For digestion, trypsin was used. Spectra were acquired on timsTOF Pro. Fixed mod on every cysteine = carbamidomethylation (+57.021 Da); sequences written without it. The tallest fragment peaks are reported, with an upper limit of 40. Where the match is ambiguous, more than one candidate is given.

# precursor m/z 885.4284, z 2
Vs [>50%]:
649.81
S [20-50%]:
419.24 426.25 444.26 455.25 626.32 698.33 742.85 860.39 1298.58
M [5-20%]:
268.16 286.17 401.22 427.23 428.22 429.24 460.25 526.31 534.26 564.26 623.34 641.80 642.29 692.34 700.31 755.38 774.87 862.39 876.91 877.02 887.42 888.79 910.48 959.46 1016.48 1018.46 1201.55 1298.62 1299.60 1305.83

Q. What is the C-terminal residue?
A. Arginine [R].

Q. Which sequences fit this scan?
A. ALTWPGQGVYYDFPR [confident, 99%]

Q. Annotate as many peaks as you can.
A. 419.24 -> y3 +FPR; 534.26 -> y4 +D; 860.39 -> y6 +YY; 959.46 -> y7 +V; 1016.48 -> y8 +G; 1201.55 -> y10 +GQ; 1298.62 -> y11 +P; 649.81 -> y11 2+; 742.85 -> y12 2+ +W; 286.17 -> b3 +ALT; 626.32 -> b6 +WPG; 910.48 -> b9 +QGV; 564.26 -> y9-NH3 2+; 268.16 -> b3-H2O; 876.91 -> precursor-NH3 2+

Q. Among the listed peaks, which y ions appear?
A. y3, y4, y6, y7, y8, y10, y11 and y12.

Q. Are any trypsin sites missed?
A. No missed sites.

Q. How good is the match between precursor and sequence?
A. Error -8.5 ppm vs. calculated m/z 885.4359.

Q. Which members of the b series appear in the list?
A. b3, b6 and b9.